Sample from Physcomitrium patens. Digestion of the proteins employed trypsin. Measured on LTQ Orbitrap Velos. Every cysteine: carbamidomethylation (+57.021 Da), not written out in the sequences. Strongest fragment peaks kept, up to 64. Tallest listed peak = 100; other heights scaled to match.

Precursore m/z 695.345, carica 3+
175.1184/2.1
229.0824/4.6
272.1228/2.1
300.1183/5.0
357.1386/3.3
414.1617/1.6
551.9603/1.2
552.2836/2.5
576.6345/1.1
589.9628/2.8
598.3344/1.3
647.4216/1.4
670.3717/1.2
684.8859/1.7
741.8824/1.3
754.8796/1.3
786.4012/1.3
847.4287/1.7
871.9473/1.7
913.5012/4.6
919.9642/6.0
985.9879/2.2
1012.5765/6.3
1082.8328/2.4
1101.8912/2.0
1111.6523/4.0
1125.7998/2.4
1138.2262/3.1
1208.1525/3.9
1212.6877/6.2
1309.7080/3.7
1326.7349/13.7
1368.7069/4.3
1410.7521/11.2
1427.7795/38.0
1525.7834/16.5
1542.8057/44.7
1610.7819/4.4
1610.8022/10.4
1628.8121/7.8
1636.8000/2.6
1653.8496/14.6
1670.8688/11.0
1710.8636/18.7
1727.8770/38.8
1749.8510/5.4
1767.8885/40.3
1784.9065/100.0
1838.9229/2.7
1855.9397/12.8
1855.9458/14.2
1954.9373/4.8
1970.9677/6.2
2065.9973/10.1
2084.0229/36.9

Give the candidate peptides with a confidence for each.
#1 (+42.01)-ADAGGQDTNTVVSRPNAGRR (99%)

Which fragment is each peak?
175.1184 y1, 229.0824 b2, 272.1228 a3, 300.1183 b3, 357.1386 b4, 414.1617 b5, 598.3344 y11-NH3++, 670.3717 y6, 913.5012 y8, 919.9642 y18-NH3++, 985.9879 y19++, 1012.5765 y9, 1111.6523 y10, 1212.6877 y11, 1309.7080 y12-NH3, 1326.7349 y12, 1410.7521 y13-NH3, 1427.7795 y13, 1525.7834 y14-NH3, 1542.8057 y14, 1653.8496 y15-NH3, 1670.8688 y15, 1710.8636 y16-NH3, 1727.8770 y16, 1767.8885 y17-NH3, 1784.9065 y17, 1838.9229 y18-NH3, 1855.9458 y18, 1970.9677 y19, 2084.0229 p